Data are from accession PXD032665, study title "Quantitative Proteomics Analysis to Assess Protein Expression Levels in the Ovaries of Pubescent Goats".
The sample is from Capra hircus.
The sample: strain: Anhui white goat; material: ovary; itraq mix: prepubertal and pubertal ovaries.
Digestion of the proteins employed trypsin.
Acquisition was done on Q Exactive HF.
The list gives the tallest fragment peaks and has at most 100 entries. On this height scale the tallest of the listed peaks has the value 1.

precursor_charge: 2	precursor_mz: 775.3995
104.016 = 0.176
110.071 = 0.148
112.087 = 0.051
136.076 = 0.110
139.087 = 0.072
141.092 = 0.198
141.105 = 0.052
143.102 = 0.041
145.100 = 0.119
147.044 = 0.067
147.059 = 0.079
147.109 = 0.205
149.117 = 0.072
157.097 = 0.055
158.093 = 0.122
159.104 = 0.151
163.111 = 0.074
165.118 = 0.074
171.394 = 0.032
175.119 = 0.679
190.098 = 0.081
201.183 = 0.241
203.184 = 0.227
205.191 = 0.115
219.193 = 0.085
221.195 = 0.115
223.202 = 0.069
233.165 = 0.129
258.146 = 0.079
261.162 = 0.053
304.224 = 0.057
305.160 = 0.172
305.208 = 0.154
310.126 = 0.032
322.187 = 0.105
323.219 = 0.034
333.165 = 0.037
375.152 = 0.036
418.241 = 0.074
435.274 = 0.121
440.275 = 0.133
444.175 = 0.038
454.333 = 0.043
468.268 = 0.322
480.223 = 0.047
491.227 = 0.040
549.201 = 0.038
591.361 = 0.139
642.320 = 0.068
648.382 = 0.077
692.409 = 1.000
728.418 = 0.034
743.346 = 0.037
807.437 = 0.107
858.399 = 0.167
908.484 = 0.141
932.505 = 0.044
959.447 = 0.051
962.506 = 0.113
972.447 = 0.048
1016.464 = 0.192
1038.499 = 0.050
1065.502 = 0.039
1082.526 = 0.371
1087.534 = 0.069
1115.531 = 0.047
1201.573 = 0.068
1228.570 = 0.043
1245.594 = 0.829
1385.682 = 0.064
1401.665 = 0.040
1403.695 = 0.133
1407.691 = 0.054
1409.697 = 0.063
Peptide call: [iTRAQ8plex]-YC[Propionamide]TDTGVLFR (high)
Precursor error: -4.4 ppm | Bonds covered: 9 of 9 | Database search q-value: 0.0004 | Protein match: Xaa-Pro dipeptidase (PEPD, A0A452ES46) | Location: 57-66
Labelled peaks: 692.409 = y6, 175.119 = y1, 1082.526 = y9, 1016.464 = b6, 305.160 = y2-NH3, 858.399 = b4, 908.484 = y8, 591.361 = y5, 440.275 = a1, 233.165 = int LF-CO, 158.093 = y1-NH3, 435.274 = y3, 136.076 = imm Y, 807.437 = y7, 322.187 = y2, 258.146 = int TGV, 418.241 = y3-NH3, 1087.534 = a7, 642.320 = b2, 157.097 = int GV, 261.162 = int LF, 112.087 = imm R-NH3, 959.447 = b5, 1115.531 = b7, 1065.502 = y9-NH3, 375.152 = int TDTG